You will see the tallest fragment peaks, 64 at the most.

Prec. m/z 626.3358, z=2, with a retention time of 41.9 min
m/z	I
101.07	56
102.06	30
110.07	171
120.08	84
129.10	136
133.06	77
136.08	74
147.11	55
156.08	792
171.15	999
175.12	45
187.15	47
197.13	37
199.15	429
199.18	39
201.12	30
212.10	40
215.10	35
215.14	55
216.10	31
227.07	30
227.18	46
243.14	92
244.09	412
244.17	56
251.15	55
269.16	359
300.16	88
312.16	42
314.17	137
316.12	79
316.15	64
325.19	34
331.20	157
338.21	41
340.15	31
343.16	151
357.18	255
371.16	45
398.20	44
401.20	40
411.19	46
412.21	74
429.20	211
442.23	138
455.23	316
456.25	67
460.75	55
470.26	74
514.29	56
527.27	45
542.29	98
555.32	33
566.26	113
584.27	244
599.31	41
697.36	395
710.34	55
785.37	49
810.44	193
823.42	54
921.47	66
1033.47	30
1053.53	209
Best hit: VVDQILEGEIH
Probability correct: 0.99
Modifications: none
Chemical formula: C55H90N14O19
Error: +5.1 ppm
Explained intensity: 79%
Backbone bonds with an ion: 9 of 10
Protein's organism: Homo sapiens
Order not fixed by the main ion series: none
Marked peaks: 171.15 is a2, 156.08 is y1, 199.15 is b2, 244.09 is internal-DQ, 697.36 is y6, 269.16 is y2, 455.23 is y4, 357.18 is internal-DQI, 584.27 is y5, 429.20 is internal-LEGE, 1053.53 is y9, 810.44 is y7, 110.07 is immonium H, 343.16 is internal-VDQ, 442.23 is b4, 314.17 is b3, 566.26 is y5-H2O, 243.14 is internal-LE, 300.16 is internal-LEG, 316.12 is internal-EGE, 470.26 is internal-DQIL, 456.25 is internal-VDQI, 921.47 is y8-NH3, 101.07 is immonium Q, 460.75 is y8-H2O^2, 215.14 is internal-LE-CO, 251.15 is y2-H2O, 227.18 is internal-IL, 398.20 is y3, 199.18 is internal-IL-CO, 215.10 is internal-VD, 555.32 is b5, 216.10 is internal-DQ-CO, 102.06 is immonium E

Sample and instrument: Species: Homo sapiens. Conditions of this sample: clinical group: histologically normal; time: adult; material: liver; extract: basic reversed-phase peptide fractionation; method: basic reversed-phase fractionation, LTQ Orbitrap Velos; fraction: 03. The experiment used HCD for fragmentation.